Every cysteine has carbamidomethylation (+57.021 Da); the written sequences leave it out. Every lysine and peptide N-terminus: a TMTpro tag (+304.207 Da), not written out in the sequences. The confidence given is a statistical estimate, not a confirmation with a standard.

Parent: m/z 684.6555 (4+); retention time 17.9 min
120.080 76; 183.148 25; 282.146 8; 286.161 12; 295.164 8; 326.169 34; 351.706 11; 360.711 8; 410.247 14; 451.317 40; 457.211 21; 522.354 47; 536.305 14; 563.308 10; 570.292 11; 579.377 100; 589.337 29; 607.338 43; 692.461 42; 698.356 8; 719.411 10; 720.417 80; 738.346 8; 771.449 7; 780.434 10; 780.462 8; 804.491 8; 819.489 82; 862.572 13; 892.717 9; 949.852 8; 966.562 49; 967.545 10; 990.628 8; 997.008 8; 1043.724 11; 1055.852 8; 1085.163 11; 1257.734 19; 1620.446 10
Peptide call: NSTIVFPLPIDMLQGIIGAK, firm
Molecular formula: C114[13C]14H213N25[15N]4O33S; Calculated monoisotopic mass: 2734.5952 Da; Precursor mass error: -0.9 ppm; Intensity explained: 73%; Bond coverage: 11 of 19; Source protein: Stomatin (STOM, P27105); Protein's organism: Homo sapiens; Order not shown by the fragments: N1-T3, P7-L8, P9-L13, G15-I16
Marked peaks:
120.080 76 (immonium F); 183.148 25 (?); 282.146 8 (?); 286.161 12 (?); 295.164 8 (?); 326.169 34 (int PID); 351.706 11 (?); 360.711 8 (?); 410.247 14 (?); 451.317 40 (y1); 457.211 21 (int PIDM); 522.354 47 (y2); 536.305 14 (int PLPID); 563.308 10 (?); 570.292 11 (int PIDML); 579.377 100 (y3); 589.337 29 (?); 607.338 43 (b3); 692.461 42 (y4); 698.356 8 (int PIDMLQ); 719.411 10 (?); 720.417 80 (b4); 738.346 8 (?); 771.449 7 (y12-H2O++); 780.434 10 (?); 780.462 8 (y12++); 804.491 8 (?); 819.489 82 (b5); 862.572 13 (y6); 892.717 9 (?); 949.852 8 (?); 966.562 49 (b6); 967.545 10 (?); 990.628 8 (y7); 997.008 8 (?); 1043.724 11 (?); 1055.852 8 (?); 1085.163 11 (?); 1257.734 19 (?); 1620.446 10 (?)

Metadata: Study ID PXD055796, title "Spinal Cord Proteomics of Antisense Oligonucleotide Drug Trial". The sample analysed here came from Homo sapiens. The sample: run type: fraction series; material: spinal cord tissue; extract: high-pH reversed-phase peptide fraction; fraction: 62. Digestion was done with trypsin. Fragmentation was carried out by HCD, with Orbitrap Astral as the instrument.